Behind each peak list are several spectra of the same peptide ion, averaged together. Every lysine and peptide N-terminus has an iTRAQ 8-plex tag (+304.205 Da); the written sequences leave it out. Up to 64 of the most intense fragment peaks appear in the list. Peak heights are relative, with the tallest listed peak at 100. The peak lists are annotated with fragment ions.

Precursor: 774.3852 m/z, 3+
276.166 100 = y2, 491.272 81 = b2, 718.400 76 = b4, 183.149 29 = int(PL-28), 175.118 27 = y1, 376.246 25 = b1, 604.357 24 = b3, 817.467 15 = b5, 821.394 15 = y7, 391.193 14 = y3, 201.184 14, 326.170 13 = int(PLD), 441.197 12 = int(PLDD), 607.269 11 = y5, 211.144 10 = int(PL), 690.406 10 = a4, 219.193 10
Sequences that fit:
1. ADLNVPLDDNQ[+0.9840]TITDDTR | uncertain
2. ADLNVPLDDN[+0.9840]QTITDDTR | uncertain
Localization is not certain.
Source protein: Phosphoglycerate kinase 1, chloroplastic (PGK1, Q9LD57)
Protein positions: 99-116

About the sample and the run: In terms of species, the sample is from Arabidopsis thaliana. Ions fragmented via HCD.